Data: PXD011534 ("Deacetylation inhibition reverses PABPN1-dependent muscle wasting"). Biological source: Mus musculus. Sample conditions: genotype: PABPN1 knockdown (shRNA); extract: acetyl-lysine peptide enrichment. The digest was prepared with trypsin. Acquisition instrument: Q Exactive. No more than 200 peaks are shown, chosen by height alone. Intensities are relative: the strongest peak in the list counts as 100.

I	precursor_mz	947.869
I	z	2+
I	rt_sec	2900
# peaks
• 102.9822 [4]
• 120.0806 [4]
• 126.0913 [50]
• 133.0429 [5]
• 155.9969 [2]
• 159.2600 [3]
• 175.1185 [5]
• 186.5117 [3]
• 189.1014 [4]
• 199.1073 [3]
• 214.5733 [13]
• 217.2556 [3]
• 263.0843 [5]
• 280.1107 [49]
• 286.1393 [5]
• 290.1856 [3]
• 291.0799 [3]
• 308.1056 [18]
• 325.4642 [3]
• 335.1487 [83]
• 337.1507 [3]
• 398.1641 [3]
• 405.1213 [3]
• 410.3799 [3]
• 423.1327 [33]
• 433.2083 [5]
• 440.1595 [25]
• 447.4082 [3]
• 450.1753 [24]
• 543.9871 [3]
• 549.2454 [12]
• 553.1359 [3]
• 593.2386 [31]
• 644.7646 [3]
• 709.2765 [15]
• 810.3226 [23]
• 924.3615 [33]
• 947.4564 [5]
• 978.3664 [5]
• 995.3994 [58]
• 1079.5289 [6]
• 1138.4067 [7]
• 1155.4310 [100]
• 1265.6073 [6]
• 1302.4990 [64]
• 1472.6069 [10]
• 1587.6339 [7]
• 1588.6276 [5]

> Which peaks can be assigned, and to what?
175.1185 [y1 +R], 335.1487 [y2 +C[+57.0215]], 450.1753 [y3 +D], 549.2454 [y4 +V], 709.2765 [y5 +C[+57.0215]], 810.3226 [y6 +T], 924.3615 [y7 +N], 995.3994 [y8 +A], 1155.4310 [y9 +C[+57.0215]], 1302.4990 [y10 +F], 1472.6069 [y11 +K[+42.0106]], 1587.6339 [y12 +D], 308.1056 [b2 +C[+57.0215]F], 423.1327 [b3 +D], 593.2386 [b4 +K[+42.0106]], 978.3664 [y8-17], 1138.4067 [y9-17], 405.1213 [b3-18], 133.0429 [a1], 280.1107 [a2], 286.1393 [int. DK[+42.0106]], 433.2083 [int. FDK[+42.0106]], 120.0806 [imm(F)], 126.0913 [imm(K(ac)-17)], 1588.6276 [y12 M+1]

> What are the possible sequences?
1. C[+57.0215]FDK[+42.0106]FC[+57.0215]ANTC[+57.0215]VDC[+57.0215]R - 0.99